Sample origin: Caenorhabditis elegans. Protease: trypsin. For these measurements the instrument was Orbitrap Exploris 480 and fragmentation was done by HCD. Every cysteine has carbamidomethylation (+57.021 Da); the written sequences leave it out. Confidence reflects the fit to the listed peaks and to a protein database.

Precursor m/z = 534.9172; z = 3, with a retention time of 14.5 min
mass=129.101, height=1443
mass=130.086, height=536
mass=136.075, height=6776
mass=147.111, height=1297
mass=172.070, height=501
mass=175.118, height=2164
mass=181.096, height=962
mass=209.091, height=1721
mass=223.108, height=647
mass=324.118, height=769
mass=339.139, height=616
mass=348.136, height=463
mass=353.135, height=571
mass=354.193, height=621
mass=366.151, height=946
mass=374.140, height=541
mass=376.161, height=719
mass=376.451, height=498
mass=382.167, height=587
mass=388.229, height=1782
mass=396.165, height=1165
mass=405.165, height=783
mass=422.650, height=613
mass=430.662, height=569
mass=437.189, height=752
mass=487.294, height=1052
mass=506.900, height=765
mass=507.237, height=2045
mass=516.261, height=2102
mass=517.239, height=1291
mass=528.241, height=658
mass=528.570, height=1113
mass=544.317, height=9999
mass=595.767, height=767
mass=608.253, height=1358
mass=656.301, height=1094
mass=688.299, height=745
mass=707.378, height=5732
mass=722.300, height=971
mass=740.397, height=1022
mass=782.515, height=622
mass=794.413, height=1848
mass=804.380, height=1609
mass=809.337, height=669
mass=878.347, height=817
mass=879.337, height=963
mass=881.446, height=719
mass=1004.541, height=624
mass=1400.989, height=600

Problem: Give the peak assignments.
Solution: y1 (175.118), y3 (388.229), y4 (487.294), y5 (544.317), y6 (707.378), y6^2 (354.193), y7 (794.413), y8 (881.446), b3 (366.151), b4 (437.189), b6 (608.253), b7 (722.300), b8 (809.337), b8^2 (405.165), b3-18 (348.136), b7-17^2 (353.135), b8-18^2 (396.165), b9-18 (878.347), b9-17 (879.337), int NG (172.070), imm(Y) (136.075)

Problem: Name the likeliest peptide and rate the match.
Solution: NNHANGNSSYGVNVR [99%]

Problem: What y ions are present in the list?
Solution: y1, y3, y4, y5, y6, y7 and y8.

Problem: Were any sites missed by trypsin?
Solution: It has none.

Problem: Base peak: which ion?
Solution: The signal at m/z 544.317 corresponds to y5, namely the last 5 residues (GVNVR), charge 1+.